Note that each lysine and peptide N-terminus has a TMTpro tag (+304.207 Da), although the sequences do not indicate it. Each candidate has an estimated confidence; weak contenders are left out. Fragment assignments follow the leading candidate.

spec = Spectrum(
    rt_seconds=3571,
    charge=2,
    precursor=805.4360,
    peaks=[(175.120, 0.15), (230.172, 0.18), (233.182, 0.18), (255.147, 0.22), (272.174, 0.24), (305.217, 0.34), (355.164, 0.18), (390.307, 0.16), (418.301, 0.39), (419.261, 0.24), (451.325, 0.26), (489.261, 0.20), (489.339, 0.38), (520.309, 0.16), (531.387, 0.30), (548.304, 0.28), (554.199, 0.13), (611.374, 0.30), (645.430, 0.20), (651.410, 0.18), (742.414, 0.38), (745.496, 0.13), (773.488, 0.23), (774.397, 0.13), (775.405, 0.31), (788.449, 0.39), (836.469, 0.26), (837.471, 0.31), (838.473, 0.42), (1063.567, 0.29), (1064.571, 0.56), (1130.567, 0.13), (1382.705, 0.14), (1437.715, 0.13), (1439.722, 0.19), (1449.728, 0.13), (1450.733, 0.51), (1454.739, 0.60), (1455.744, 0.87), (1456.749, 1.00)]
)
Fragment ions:
305.217 → whole tag
548.304 → b2
836.469 → y7
272.174 → y2
419.261 → b1
255.147 → y2-NH3
520.309 → a2
175.120 → y1
774.397 → b4
Top candidate: NEPEPEQPIPR (prob. 90%)
Elemental formula: C64[13C]7H113N17[15N]2O23; Calculated monoisotopic mass: 1608.8432 Da; Precursor mass error: +8.8 ppm; Explained intensity: 17%; Species: Mus musculus; Neutral mass: 1608.857 Da; Residues whose order the peaks leave open: P3-E4, P5-I9

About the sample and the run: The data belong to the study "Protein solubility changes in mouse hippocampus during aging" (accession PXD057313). Biological source: Mus musculus. Sample details: run type: fraction series; material: hippocampus; fraction: 7. Enzymatic digestion was performed using trypsin. These are HCD spectra acquired on Orbitrap Exploris 480.